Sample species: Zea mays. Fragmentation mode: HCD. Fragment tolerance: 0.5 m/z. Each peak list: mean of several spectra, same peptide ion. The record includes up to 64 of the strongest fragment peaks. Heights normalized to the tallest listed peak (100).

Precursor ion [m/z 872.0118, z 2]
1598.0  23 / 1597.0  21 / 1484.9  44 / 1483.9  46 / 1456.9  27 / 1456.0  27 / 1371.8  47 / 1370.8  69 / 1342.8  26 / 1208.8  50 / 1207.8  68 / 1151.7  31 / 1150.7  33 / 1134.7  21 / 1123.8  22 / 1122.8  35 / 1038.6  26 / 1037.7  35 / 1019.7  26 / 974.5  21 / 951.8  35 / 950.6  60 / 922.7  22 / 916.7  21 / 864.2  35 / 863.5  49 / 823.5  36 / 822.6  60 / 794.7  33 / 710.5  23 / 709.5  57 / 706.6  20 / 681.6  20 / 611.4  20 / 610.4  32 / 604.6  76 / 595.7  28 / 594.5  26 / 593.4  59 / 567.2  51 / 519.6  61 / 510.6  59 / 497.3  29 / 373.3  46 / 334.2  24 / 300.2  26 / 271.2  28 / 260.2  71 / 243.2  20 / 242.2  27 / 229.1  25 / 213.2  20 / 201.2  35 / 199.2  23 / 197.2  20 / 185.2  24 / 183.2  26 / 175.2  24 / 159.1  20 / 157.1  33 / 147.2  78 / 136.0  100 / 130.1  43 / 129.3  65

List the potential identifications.
RNPEIVLQSIGYLLK
Chance of being right: 99%

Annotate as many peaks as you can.
147.2 is y1 | 260.2 is y2 | 373.3 is y3 | 593.4 is y5 | 706.6 is y6 | 271.2 is b2 | 497.3 is b4 | 610.4 is b5 | 709.5 is b6 | 822.6 is b7 | 950.6 is b8 | 1037.7 is b9 | 519.6 is b9++ | 1150.7 is b10 | 1207.8 is b11 | 604.6 is b11++ | 1370.8 is b12 | 1483.9 is b13 | 1597.0 is b14 | 242.2 is y2-H2O | 1019.7 is b9-H2O | 129.3 is a1 | 681.6 is a6 | 1342.8 is a12 | 1456.0 is y13-NH3 or a13 | 863.5 is parent-H2O++ | 136.0 is immonium Y | 594.5 is y5 isotope | 710.5 is b6 isotope | 823.5 is b7 isotope | 951.8 is b8 isotope | 1038.6 is b9 isotope | 1208.8 is b11 isotope | 1371.8 is b12 isotope | 1484.9 is b13 isotope | 1598.0 is b14 isotope

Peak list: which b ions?
b2, b4, b5, b6, b7, b8, b9, b10, b11, b12, b13 and b14.

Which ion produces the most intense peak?
m/z 136.0 is identified as immonium Y, representing the immonium ion of tyrosine.